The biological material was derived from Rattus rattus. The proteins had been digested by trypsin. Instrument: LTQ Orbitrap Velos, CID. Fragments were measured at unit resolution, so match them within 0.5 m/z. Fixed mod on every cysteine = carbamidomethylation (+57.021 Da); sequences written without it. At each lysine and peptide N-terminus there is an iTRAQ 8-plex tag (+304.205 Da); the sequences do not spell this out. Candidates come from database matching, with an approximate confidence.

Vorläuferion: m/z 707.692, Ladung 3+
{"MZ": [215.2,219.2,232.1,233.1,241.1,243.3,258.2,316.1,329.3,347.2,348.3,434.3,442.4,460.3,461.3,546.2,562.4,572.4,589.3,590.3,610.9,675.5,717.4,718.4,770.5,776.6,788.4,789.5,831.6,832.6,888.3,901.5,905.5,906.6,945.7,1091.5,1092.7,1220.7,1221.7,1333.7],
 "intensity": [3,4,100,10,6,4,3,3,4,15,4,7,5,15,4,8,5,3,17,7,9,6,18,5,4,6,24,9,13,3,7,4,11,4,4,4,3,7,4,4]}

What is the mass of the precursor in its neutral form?
Applying (m/z − 1.00728) × 3 yields 2120.054 Da.

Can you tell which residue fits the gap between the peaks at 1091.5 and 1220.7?
The residue mass of glutamate (E) is 129.0, which matches the gap of 129.2.

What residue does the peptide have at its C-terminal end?
R (arginine).

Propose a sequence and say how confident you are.
EQLTEGEEIAQEIDGR (99%)

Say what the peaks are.
232.1 is y2, 347.2 is y3, 460.3 is y4, 589.3 is y5, 717.4 is y6, 788.4 is y7, 901.5 is y8, 434.3 is b1, 562.4 is b2, 675.5 is b3, 776.6 is b4, 905.5 is b5, 1091.5 is b7, 1220.7 is b8, 610.9 is b8^2+, 1333.7 is b9, 831.6 is b12^2+, 215.2 is y2-NH3, 329.3 is y3-H2O, 770.5 is y7-H2O, 461.3 is y4 M+1, 590.3 is y5 M+1, 718.4 is y6 M+1, 789.5 is y7 M+1, 906.6 is b5 M+1, 1092.7 is b7 M+1, 1221.7 is b8 M+1

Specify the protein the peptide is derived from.
Rho GTPase-activating protein 35 (Arhgap35, P81128, Rattus norvegicus), residues 903 to 918 (other genes whose proteins hold it: 1).

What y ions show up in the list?
y2, y3, y4, y5, y6, y7 and y8.

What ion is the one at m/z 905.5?
It is b5 at m/z 905.5: the first 5 residues (EQLTE), charge 1+.